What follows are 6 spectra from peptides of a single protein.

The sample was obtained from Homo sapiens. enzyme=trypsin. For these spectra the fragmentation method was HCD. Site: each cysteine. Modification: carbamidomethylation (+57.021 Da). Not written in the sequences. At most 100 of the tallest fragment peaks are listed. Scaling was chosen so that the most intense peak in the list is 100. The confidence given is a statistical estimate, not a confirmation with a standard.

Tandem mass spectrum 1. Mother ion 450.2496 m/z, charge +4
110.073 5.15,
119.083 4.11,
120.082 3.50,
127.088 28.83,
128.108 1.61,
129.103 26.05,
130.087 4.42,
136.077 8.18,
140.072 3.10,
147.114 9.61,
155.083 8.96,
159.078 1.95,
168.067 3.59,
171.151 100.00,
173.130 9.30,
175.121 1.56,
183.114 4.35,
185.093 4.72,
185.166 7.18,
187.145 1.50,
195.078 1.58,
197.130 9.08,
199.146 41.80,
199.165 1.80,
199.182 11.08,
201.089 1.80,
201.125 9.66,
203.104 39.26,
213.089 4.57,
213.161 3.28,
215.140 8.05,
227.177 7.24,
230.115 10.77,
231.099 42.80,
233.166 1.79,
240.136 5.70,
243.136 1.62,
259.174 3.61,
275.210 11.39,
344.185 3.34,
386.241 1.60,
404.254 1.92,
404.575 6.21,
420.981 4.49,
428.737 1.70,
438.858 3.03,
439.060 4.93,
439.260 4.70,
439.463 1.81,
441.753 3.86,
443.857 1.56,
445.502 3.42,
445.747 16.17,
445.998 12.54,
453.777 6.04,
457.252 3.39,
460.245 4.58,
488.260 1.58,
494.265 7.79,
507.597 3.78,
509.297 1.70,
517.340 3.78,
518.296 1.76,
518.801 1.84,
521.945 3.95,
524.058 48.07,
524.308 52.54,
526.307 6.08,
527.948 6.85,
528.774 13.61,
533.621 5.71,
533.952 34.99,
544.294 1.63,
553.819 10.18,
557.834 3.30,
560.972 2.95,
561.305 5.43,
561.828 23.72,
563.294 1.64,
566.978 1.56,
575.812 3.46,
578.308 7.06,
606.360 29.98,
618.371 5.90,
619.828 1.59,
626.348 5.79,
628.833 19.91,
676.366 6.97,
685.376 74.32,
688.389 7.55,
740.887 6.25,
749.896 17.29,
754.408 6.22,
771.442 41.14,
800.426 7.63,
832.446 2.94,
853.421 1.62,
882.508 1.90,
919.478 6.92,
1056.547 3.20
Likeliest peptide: VVTQ[Deamidated]ITVHSAEDLEKK, 99%
Ion assignments: 110.07 imm(H), 129.10 y1-18, 130.09 y1-17, 147.11 y1, 159.08 internal-SA, 171.15 a2, 173.13 internal-VT-28, 183.11 internal-VT-18, 187.15 internal-IT-28, 197.13 internal-IT-18, 199.15 b2, 201.09 internal-AE, 201.13 internal-VT, 203.10 internal-TQ[Deamidated]-28, 213.09 internal-TQ[Deamidated]-18, 215.14 internal-IT, 231.10 internal-TQ[Deamidated], 243.14 internal-Q[Deamidated]I, 259.17 y4^2, 275.21 y2, 344.19 internal-TQ[Deamidated]I, 386.24 y3-18, 404.25 y3, 445.75 precursor-18^4, 446.00 precursor-18^4 iso1, 457.25 y12^3, 460.25 y8^2, 517.34 y4, 524.31 b5-18, 528.77 y9^2, 533.95 y14^3, 566.98 y15^3, 578.31 y10^2, 619.83 y11-18^2, 626.35 b6-17, 628.83 y11^2, 676.37 y12-18^2, 685.38 y12^2, 740.89 y13-18^2, 749.90 y13^2, 800.43 y14^2, 832.45 y7, 919.48 y8, 1056.55 y9

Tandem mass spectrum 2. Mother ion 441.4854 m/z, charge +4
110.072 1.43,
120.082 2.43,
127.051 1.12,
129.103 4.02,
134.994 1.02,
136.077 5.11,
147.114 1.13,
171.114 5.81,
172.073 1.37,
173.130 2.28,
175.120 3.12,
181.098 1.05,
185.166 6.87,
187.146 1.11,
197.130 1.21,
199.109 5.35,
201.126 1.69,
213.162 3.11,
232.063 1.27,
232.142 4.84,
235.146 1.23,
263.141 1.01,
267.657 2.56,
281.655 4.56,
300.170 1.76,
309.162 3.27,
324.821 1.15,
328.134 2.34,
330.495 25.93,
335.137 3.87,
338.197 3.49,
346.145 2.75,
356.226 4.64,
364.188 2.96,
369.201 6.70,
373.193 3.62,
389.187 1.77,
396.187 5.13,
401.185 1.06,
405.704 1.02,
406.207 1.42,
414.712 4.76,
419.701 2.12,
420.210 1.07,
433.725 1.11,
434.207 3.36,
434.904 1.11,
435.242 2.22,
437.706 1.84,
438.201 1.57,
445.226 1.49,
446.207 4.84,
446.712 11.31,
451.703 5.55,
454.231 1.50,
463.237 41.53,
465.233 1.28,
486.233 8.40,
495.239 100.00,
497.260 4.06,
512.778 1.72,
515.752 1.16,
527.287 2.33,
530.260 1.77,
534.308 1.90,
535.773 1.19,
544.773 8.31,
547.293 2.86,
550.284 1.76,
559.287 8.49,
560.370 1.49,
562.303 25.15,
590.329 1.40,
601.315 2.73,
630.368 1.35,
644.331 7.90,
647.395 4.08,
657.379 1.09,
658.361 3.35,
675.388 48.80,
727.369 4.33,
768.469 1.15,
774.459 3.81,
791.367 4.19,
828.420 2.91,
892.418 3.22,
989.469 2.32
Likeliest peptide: KGNYVLVPTM[Oxidation]FQHGR, 99%
Ion assignments: 110.07 imm(H), 120.08 imm(F), 136.08 imm(Y), 171.11 internal-PT-28, 172.07 internal-GN, 175.12 y1, 181.10 internal-PT-18, 185.17 internal-VL-28, 197.13 internal-VP, 199.11 internal-PT, 213.16 internal-VL, 232.14 y2, 235.15 internal-YV-28, 263.14 internal-YV, 281.66 b5^2, 300.17 b3, 328.13 internal-PTM[Oxidation]-18, 330.50 y8^3, 335.14 internal-GNY, 338.20 b6^2, 346.15 internal-PTM[Oxidation], 364.19 y6-64^2, 369.20 y3, 396.19 y6^2, 414.71 y7-64^2, 434.21 internal-GNYV, 435.24 a4, 437.71 y7-18^2, 438.20 y7-17^2, 445.23 b4-18, 446.21 b4-17, 446.71 y7^2, 463.24 b4, 486.23 y8-18^2, 495.24 y8^2, 497.26 y4, 512.78 y9-64^2, 534.31 a5, 535.77 y9-18^2, 544.77 y9^2, 562.30 b5, 601.32 y10^2, 644.33 y5, 647.40 a6, 657.38 b6-18, 658.36 b6-17, 675.39 b6, 727.37 y6-64, 774.46 b7, 791.37 y6, 828.42 y7-64, 892.42 y7, 989.47 y8

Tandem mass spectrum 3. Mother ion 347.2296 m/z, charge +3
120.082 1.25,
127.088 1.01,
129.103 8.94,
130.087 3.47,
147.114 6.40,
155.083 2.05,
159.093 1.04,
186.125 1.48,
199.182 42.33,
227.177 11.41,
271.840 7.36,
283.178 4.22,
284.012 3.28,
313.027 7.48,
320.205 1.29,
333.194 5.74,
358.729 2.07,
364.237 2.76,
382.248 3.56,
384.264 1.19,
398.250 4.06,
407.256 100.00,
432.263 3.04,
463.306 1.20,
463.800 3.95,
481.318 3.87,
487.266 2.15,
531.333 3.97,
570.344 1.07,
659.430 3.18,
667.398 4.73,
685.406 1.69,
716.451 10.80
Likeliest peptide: LLPGKVVWK, 99%
Ion assignments: 127.09 internal-PG-28, 129.10 y1-18, 130.09 y1-17, 147.11 y1, 155.08 internal-PG, 159.09 imm(W), 186.13 internal-GK, 199.18 a2, 227.18 b2, 271.84 y7^3, 283.18 internal-PGK, 333.19 y2, 358.73 y6^2, 382.25 internal-PGKV, 384.26 internal-GKVV, 407.26 y7^2, 432.26 y3, 463.80 y8^2, 481.32 internal-PGKVV, 531.33 y4, 659.43 y5, 667.40 internal-PGKVVW, 716.45 y6

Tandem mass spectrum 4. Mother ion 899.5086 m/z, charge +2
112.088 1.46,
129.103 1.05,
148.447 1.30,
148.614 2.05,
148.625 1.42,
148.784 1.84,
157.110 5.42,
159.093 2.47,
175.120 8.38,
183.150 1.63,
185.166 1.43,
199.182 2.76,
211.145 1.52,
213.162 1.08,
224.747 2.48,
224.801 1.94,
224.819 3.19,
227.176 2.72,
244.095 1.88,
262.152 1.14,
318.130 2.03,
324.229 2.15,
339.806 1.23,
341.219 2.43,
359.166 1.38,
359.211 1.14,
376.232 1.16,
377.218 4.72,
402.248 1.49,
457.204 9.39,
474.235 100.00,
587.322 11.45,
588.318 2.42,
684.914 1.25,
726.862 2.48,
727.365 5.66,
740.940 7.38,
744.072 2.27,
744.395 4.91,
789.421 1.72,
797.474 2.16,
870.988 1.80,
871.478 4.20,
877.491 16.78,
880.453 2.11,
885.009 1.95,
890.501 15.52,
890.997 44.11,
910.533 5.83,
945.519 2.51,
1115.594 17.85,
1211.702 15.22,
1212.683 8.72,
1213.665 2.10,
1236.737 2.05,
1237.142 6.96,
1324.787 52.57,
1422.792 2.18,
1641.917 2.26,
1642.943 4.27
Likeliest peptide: RTTDIPIIVQVWNSR, 99%
Ion assignments: 112.09 imm(R-17), 157.11 y1-18, 159.09 imm(W), 175.12 y1, 183.15 internal-IP-28, 185.17 internal-IV-28, 199.18 internal-II-28, 211.15 internal-IP, 213.16 internal-IV, 227.18 internal-II, 262.15 y2, 318.13 internal-TTD, 324.23 internal-IPI, 341.22 internal-IVQ, 359.17 y3-17, 359.21 b3, 457.20 b4-17, 474.24 b4, 587.32 b5, 789.42 y6, 890.50 precursor-18^2, 891.00 precursor-17^2, 910.53 b8, 1211.70 y10, 1236.74 b11, 1324.79 y11, 1422.79 b12, 1641.92 y14

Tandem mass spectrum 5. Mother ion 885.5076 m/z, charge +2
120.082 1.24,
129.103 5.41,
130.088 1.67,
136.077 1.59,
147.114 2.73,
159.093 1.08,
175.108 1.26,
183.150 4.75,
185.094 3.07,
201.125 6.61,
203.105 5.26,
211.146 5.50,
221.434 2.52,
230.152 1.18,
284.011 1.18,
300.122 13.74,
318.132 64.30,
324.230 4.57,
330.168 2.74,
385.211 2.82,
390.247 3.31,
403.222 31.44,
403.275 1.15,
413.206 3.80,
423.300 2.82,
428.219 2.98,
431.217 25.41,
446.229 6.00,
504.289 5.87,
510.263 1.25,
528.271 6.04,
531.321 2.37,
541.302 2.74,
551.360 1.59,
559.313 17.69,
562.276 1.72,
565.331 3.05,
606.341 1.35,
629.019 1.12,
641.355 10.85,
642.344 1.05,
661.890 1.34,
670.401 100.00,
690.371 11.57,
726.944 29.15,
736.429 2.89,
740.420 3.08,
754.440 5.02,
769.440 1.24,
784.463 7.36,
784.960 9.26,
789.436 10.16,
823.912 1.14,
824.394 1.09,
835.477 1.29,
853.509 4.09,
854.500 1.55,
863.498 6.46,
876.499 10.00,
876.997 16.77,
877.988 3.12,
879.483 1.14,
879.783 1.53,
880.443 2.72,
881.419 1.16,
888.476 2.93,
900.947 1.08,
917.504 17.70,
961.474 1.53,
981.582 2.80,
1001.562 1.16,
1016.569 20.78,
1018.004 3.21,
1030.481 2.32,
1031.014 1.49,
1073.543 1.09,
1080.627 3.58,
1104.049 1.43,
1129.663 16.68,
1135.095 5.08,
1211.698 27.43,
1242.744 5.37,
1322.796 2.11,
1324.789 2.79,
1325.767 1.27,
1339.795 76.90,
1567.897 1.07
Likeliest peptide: TTDIPIIVQVWNSRK, 99%
Ion assignments: 129.10 y1-18, 130.09 y1-17, 147.11 y1, 159.09 imm(W), 175.11 a2, 183.15 internal-IP-28, 185.09 b2-18, 203.11 b2, 211.15 internal-IP, 300.12 b3-18, 318.13 b3, 324.23 internal-IPI, 330.17 internal-TDI, 390.25 y3, 403.22 a4, 413.21 b4-18, 423.30 internal-PIIV, 431.22 b4, 504.29 y4, 510.26 b5-18, 528.27 b5, 551.36 internal-PIIVQ, 565.33 y9^2, 641.36 b6, 661.89 y11-17^2, 670.40 y11^2, 690.37 y5, 726.94 y12^2, 736.43 b7-18, 754.44 b7, 784.46 y13^2, 784.96 y13^2 iso1, 789.44 y6, 853.51 b8, 876.50 precursor-18^2, 877.00 precursor-17^2, 917.50 y7, 981.58 b9, 1016.57 y8, 1080.63 b10, 1129.66 y9, 1242.74 y10, 1339.80 y11, 1567.90 y13

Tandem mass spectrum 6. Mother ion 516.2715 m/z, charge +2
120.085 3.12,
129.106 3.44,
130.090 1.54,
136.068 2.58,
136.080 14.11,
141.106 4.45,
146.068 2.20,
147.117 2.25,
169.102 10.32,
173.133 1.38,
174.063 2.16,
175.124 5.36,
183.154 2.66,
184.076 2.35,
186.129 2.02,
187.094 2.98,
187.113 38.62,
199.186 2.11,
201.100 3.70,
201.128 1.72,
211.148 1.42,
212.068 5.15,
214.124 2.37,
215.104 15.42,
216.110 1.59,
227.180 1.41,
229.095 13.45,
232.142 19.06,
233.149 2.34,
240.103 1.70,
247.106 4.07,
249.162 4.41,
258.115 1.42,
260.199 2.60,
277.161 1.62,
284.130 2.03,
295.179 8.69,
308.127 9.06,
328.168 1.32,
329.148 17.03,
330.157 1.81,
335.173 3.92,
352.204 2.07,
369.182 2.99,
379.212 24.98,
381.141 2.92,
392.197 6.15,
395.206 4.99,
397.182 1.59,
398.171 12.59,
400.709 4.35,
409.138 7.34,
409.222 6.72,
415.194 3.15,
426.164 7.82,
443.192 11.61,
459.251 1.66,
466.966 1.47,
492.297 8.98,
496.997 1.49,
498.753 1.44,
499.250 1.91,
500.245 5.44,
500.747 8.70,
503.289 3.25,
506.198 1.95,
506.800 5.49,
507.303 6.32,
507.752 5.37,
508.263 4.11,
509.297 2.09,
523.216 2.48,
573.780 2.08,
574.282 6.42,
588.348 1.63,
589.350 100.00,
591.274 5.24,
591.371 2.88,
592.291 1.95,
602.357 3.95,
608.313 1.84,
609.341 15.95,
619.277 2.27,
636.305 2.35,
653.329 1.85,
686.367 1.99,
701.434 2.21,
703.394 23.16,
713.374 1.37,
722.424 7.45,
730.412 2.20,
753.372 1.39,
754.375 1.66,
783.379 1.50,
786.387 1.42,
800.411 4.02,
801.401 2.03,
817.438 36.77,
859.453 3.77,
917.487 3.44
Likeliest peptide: N[Deamidated]VNNPIFGR, 99%
Ion assignments: 201.10 internal-NN-28, 215.10 b2, 216.11 b2 iso1, 229.10 internal-NN, 232.14 y2, 295.18 y5^2, 329.15 b3, 352.20 y6^2, 379.21 y3, 400.71 y7-17^2, 409.22 y7^2, 415.19 a4, 426.16 b4-17, 443.19 b4, 492.30 y4, 523.22 b5-17, 589.35 y5, 636.31 b6-17, 653.33 b6, 686.37 y6-17, 703.39 y6, 783.38 b7-17, 800.41 y7-17, 817.44 y7

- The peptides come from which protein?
  Calpain-6 (CAPN6, Q9Y6Q1).

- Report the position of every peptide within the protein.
  LLPGKVVWK (44-52), NVNNPIFGR (342-350), KGNYVLVPTMFQHGR (464-478), VVTQITVHSAEDLEKK (516-531), RTTDIPIIVQVWNSR (572-586), TTDIPIIVQVWNSRK (573-587).

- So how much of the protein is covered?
  Of the 641 residues in the protein, the peptides cover 65, or 10%.